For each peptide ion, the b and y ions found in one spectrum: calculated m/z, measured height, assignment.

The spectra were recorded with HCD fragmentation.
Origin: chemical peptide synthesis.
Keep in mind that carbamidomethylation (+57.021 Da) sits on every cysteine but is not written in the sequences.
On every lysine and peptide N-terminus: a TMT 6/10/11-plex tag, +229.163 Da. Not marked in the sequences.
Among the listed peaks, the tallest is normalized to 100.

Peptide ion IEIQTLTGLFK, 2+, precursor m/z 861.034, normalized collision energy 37
343.254 45 b1; 376.276 50 y1;
472.297 100 b2; 523.344 44 y2;
585.381 39 b3; 636.428 12 y3;
693.450 37 y4; 713.440 39 b4;
794.497 38 y5; 814.487 29 b5;
907.581 19 y6; 927.571 18 b6;
1008.629 22 y7; 1028.619 11 b7;
1085.640 12 b8; 1136.688 17 y8;
1198.724 11 b9; 1249.772 11 y9;
1345.793 5 b10; 1378.814 13 y10

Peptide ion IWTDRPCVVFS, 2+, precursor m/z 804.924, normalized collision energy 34
253.118 16 y2; 343.254 73 b1;
451.255 15 y4; 499.785 6 b6²⁺;
529.334 18 b2; 579.800 17 b7²⁺;
629.334 36 b8²⁺; 630.381 8 b3;
678.868 100 b9²⁺; 708.339 8 y6;
745.408 60 b4; 752.403 87 b10²⁺;
864.440 58 y7; 901.509 8 b5;
1080.514 15 y9; 1257.661 5 b8;
1266.594 70 y10; 1356.730 7 b9

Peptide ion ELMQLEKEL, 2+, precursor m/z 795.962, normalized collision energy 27
359.213 38 b1; 472.297 31 b2;
603.337 27 b3; 618.402 32 y3;
665.894 43 b7²⁺; 730.415 100 b8²⁺;
731.396 19 b4; 747.445 18 y4;
844.480 15 b5; 860.529 17 y5;
973.523 19 b6; 988.588 14 y6;
1119.628 14 y7; 1232.712 13 y8

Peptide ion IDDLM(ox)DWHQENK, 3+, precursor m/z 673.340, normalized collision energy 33
245.663 2 y2²⁺; 343.254 7 b1;
374.214 4 y4²⁺; 376.276 21 y1;
442.743 72 y5²⁺; 458.281 14 b2;
490.319 41 y2; 535.783 64 y6²⁺;
573.308 39 b3; 593.296 5 y7²⁺;
619.361 81 y3; 636.300 18 b8²⁺;
666.814 2 y8²⁺; 686.392 18 b4;
700.329 12 b9²⁺; 723.356 6 y9²⁺;
747.420 100 y4; 764.851 5 b10²⁺;
780.869 2 y10²⁺; 821.872 2 b11²⁺;
833.428 6 b5; 838.383 2 y11²⁺;
948.455 45 b6; 1070.558 17 y6;
1134.534 14 b7

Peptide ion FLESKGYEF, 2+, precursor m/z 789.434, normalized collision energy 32
166.086 1 y1; 377.239 52 b1;
490.323 28 b2; 532.331 29 b5²⁺;
560.842 19 b6²⁺; 619.365 50 b3;
642.374 46 b7²⁺; 706.397 15 b4;
706.895 100 b8²⁺; 872.472 14 y5;
959.504 43 y6; 1063.655 3 b5;
1088.546 26 y7; 1120.677 2 b6;
1201.630 40 y8

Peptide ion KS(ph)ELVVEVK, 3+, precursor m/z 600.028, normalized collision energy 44
294.218 28 b1²⁺; 376.276 100 y1;
377.717 16 b2²⁺; 401.765 8 y5²⁺;
442.238 23 b3²⁺; 458.307 6 y6²⁺;
475.344 68 y2; 498.780 14 b4²⁺;
548.314 10 b5²⁺; 597.849 2 b6²⁺;
604.387 61 y3; 662.370 3 b7²⁺;
703.455 50 y4; 802.524 22 y5;
915.608 8 y6; 1044.650 3 y7

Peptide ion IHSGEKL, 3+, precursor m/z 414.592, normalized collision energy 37
132.102 6 y1; 240.660 64 b2²⁺;
284.176 25 b3²⁺; 312.687 29 b4²⁺;
343.254 100 b1; 377.208 15 b5²⁺;
450.261 3 y6²⁺; 480.313 41 b2;
489.360 52 y2; 555.837 2 b6²⁺;
567.345 3 b3; 618.402 14 y3;
624.367 5 b4; 675.424 23 y4;
753.409 3 b5; 762.456 15 y5

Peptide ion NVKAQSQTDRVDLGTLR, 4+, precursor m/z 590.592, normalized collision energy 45
175.119 100 y1; 288.203 9 y2;
344.213 41 b1; 389.251 4 y3;
400.773 27 b3²⁺; 436.292 18 b4²⁺;
443.282 17 b2; 446.272 16 y4;
465.280 13 y8²⁺; 500.321 18 b5²⁺;
529.639 2 b10³⁺; 543.837 9 b6²⁺;
559.356 51 y5; 601.004 11 b12³⁺;
607.867 4 b7²⁺; 637.347 1 y11²⁺;
657.706 2 b14³⁺; 658.390 3 b8²⁺;
674.383 10 y6; 680.863 1 y12²⁺;
715.904 6 b9²⁺; 744.892 1 y13²⁺;
773.452 8 y7; 780.410 1 y14²⁺;
929.553 1 y8

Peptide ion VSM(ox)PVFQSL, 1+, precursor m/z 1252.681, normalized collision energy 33
329.239 89 b1; 347.193 8 y3;
416.271 100 b2; 494.261 11 y4;
563.306 96 b3; 660.359 11 b4;
690.382 52 y6; 759.427 52 b5;
837.417 2 y7; 906.496 35 b6;
1034.554 24 b7; 1121.586 10 b8

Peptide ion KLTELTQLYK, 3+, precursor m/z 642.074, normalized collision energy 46
294.218 25 b1²⁺; 350.760 20 b2²⁺;
376.276 72 y1; 401.284 38 b3²⁺;
465.805 100 b4²⁺; 522.347 32 b5²⁺;
539.339 68 y2; 572.871 14 b6²⁺;
587.428 29 b1; 636.900 9 b7²⁺;
652.423 31 y3; 700.512 9 b2;
780.482 7 y4; 801.560 9 b3;
881.529 8 y5; 930.602 25 b4;
994.613 3 y6; 1043.687 11 b5;
1123.656 3 y7; 1144.734 5 b6

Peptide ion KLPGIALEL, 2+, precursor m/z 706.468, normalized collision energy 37
132.102 2 y1; 261.145 2 y2;
427.797 23 b4²⁺; 484.339 48 b5²⁺;
519.857 100 b6²⁺; 576.399 36 b7²⁺;
587.428 13 b1; 640.921 26 b8²⁺;
700.512 11 b2; 712.424 3 y7;
854.586 4 b4; 967.670 5 b5;
1038.708 6 b6; 1151.792 2 b7

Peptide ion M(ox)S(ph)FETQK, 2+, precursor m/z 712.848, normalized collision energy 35
376.276 100 y1; 377.206 44 b1;
504.334 59 y2; 544.204 8 b2;
605.382 97 y3; 734.425 48 y4;
820.315 8 b4; 881.493 80 y5;
1048.491 7 y6

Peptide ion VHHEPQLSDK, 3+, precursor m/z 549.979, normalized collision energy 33
302.182 36 b3²⁺; 329.239 9 b1;
366.703 67 b4²⁺; 376.276 40 y1;
410.242 7 y5²⁺; 415.230 15 b5²⁺;
458.769 100 y6²⁺; 466.298 54 b2;
479.259 40 b6²⁺; 491.303 25 y2;
535.801 7 b7²⁺; 578.335 70 y3;
603.356 33 b3; 691.419 64 y4;
732.399 88 b4; 819.477 10 y5;
916.530 43 y6

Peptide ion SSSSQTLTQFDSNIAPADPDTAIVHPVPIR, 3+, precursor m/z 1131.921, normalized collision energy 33
175.119 8 y1; 288.203 2 y2;
317.202 4 b1; 359.722 5 y6²⁺;
385.256 20 y3; 491.266 7 b3;
501.316 2 y9²⁺; 551.840 7 y10²⁺;
578.298 8 b4; 581.377 65 y5;
657.880 37 y12²⁺; 706.357 34 b5;
715.394 5 y13²⁺; 718.436 46 y6;
799.438 35 y15²⁺; 807.405 45 b6;
817.504 23 y7; 834.957 14 y16²⁺;
920.489 72 b7; 930.588 11 y8;
1001.625 9 y9; 1021.536 46 b8;
1102.673 26 y10; 1149.595 35 b9;
1217.700 3 y11; 1296.663 9 b10;
1314.753 100 y12; 1411.690 19 b11;
1429.780 10 y13; 1498.722 4 b12;
1500.817 6 y14; 1597.870 64 y15;
1612.765 10 b13; 1668.907 21 y16;
1725.849 5 b14; 1781.991 3 y17;
1796.886 6 b15